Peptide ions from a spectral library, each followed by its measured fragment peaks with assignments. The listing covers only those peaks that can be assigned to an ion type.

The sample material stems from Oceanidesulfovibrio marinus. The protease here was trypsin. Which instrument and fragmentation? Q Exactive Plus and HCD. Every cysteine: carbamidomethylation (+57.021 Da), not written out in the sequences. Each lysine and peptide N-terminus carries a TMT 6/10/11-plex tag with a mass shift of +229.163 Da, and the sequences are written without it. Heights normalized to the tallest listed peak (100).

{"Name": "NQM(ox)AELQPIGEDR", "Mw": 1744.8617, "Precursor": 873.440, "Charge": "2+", "moz": [175.119, 230.170, 273.119, 290.146, 316.218, 344.213, 444.276, 459.183, 472.271, 476.211, 555.308, 669.319, 686.347, 755.388, 819.383, 841.439, 864.431, 864.928, 868.477, 927.489, 932.471, 996.532, 1060.528, 1127.564, 1210.606, 1507.758], "h": [14, 6, 1, 6, 2, 5, 2, 1, 3, 2, 1, 2, 6, 2, 1, 100, 2, 5, 2, 2, 1, 4, 3, 2, 1, 1], "label": ["y(1)", "cleaved tag", "y(2)-NH3", "y(2)", "a(1)", "b(1)", "a(2)", "y(4)-NH3", "b(2)", "y(4)", "b(3)-CH4SO", "y(6)-NH3", "y(6)", "b(5)-CH4SO", "b(5)", "prec-CH4SO++", "prec-H2O++", "prec-NH3++", "b(6)-CH4SO", "y(8)", "b(6)", "b(7)-CH4SO", "b(7)", "y(10)", "y(11)-CH4SO", "b(12)-CH4SO"]}
Reliability: secure